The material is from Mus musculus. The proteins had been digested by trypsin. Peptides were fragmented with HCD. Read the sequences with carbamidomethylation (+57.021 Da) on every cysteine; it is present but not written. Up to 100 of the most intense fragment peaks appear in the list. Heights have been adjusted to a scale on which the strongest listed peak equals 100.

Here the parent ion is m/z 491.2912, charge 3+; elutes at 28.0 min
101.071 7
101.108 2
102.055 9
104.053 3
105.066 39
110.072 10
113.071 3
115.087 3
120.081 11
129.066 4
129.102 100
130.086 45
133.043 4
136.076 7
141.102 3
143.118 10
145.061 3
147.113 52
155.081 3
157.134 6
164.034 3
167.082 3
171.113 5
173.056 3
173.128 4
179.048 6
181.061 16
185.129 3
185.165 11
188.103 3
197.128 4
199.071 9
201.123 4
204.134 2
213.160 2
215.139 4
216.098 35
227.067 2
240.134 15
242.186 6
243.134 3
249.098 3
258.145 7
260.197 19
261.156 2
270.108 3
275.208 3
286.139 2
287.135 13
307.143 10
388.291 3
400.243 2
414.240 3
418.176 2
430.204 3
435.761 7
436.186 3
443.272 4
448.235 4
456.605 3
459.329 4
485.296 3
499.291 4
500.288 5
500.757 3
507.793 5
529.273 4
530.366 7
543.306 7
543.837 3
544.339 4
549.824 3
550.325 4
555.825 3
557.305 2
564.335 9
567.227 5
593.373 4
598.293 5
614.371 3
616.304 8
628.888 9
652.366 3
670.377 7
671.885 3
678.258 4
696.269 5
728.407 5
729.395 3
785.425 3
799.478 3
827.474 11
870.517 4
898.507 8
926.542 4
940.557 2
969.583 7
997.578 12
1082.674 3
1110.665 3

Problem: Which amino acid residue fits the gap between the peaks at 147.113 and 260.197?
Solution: The gap is 113.084, which matches leucine or isoleucine (L/I), residue mass 113.084.

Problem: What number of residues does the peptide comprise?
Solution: Length: 14 residues.

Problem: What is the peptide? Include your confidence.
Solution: SQAVKDRAGSIVLK (confidence 99%)

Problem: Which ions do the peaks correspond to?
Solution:
147.113 y1 +K
260.197 y2 +L
543.837 y10²⁺
593.373 y11²⁺ +V
628.888 y12²⁺ +A
216.098 b2 +SQ
287.135 b3 +A
785.425 b7
500.757 b10²⁺ +AGS
557.305 b11²⁺ +I
129.102 y1-H2O
130.086 y1-NH3
242.186 y2-H2O
940.557 y9-H2O
199.071 b2-NH3
270.108 b3-NH3
188.103 a2
240.134 int. GSI-H2O
258.145 int. GSI
101.071 imm Q
101.108 imm K
544.339 y10²⁺ isotope

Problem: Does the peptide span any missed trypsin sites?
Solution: Cleavage was missed after K5 and R7, for a total of 2.